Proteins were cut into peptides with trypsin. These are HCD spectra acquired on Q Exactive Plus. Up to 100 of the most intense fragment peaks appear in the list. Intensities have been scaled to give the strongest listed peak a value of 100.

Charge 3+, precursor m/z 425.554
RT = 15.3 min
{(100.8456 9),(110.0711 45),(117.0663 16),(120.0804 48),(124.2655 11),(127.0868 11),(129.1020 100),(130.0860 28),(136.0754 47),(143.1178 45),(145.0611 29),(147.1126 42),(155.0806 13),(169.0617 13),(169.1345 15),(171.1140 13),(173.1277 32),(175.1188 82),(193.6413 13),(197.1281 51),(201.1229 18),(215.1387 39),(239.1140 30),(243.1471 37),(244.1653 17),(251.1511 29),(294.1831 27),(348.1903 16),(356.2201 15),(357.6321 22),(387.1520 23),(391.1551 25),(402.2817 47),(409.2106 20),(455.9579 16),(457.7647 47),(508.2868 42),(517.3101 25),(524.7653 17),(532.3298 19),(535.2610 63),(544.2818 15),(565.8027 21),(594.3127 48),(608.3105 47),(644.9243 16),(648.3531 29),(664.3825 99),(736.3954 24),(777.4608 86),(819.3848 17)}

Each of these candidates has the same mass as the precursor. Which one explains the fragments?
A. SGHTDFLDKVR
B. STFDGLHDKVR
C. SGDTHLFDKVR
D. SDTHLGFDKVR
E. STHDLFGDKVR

SGDTHLFDKVR, labeled C.

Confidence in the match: near certain, 99%
Assigned peaks:
175.1188 → y1
402.2817 → y3
517.3101 → y4
664.3825 → y5
777.4608 → y6
457.7647 → y7 2+
508.2868 → y8 2+
565.8027 → y9 2+
594.3127 → y10 2+
145.0611 → b2
117.0663 → a2
110.0711 → Imm-H
120.0804 → Imm-F